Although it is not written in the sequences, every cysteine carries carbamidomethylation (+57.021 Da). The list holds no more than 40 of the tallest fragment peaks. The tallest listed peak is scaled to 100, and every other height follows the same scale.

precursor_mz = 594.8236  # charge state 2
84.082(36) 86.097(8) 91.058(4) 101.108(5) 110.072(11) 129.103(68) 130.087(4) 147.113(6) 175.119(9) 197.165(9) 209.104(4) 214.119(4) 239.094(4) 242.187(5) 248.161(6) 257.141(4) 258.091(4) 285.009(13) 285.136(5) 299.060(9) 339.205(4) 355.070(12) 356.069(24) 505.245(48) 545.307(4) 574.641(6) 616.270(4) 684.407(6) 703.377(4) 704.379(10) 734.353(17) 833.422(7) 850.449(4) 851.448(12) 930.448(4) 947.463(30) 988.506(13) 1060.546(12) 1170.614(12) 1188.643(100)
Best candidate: KINVTQPCTK (firm)
Chemical formula: C50H89N15O16S
Bond coverage: 7 of 9
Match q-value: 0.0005
From protein: Pyruvate carboxylase (SMACR_05967, A0A8S8ZUM7)
Organism: Sordaria macrospora
Specificity: one end was not made by the enzyme
Residues the ladder does not order: T5-Q6, P7-C8
Peak annotations: y1 147.113, y2 248.161, y4 505.245, y6 734.353, y7 833.422, y8 947.463, y9 1060.546, b2 242.187, b6 684.407, y1-H2O 129.103, y1-NH3 130.087, b3-NH3 339.205, a1 101.108, parent 1188.643, Imm-K-NH3 84.082, Imm-L/I 86.097

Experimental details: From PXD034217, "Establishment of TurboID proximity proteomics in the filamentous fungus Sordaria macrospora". The biological material was derived from Sordaria macrospora. Conditions of this sample: material: mycelium; medium: Sordaria Westergaard's medium with 50 nM biotin and 40 mg/L arginine; time: 4 days growth; treatment: biotin boost 10 µM, 30 min; extract: biotin affinity purification (Strep-Tactin). Digestion enzyme: trypsin. The peptides were measured on Q Exactive HF. Charge deconvolution was applied to those fragments whose charge was readable.